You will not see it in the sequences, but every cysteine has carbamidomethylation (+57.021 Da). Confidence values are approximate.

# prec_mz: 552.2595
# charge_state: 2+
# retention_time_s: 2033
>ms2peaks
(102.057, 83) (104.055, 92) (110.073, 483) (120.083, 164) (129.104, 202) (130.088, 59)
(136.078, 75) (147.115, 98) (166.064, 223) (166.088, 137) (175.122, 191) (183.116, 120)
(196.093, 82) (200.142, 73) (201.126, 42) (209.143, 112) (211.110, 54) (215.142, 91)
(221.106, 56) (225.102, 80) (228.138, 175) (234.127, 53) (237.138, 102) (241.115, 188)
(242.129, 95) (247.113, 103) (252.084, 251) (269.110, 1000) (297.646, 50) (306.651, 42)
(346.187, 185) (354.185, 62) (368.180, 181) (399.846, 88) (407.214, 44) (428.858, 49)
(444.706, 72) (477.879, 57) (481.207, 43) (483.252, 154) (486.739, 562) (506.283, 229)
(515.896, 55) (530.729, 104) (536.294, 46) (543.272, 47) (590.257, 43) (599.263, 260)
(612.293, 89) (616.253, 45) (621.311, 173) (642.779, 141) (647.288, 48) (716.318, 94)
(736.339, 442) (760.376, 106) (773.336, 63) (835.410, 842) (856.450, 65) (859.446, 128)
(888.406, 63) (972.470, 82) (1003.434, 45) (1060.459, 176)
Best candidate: MHVDDVMTR [99%]
Modifications: none | Explained intensity: 50%
Assigned peaks: 175.122 y1 | 407.214 y3 | 506.283 y4 | 621.311 y5 | 736.339 y6 | 835.410 y7 | 972.470 y8 | 486.739 y8^2 | 269.110 b2 | 368.180 b3 | 241.115 a2 | 209.143 int(HV-CO) | 237.138 int(HV) | 104.055 M immonium | 110.073 H immonium

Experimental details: Conditions of this sample: material: bacterial cells; medium: meat simulation medium; time: exponential growth phase. Protease used: trypsin. Data were collected with HCD fragmentation on Q Exactive HF-X.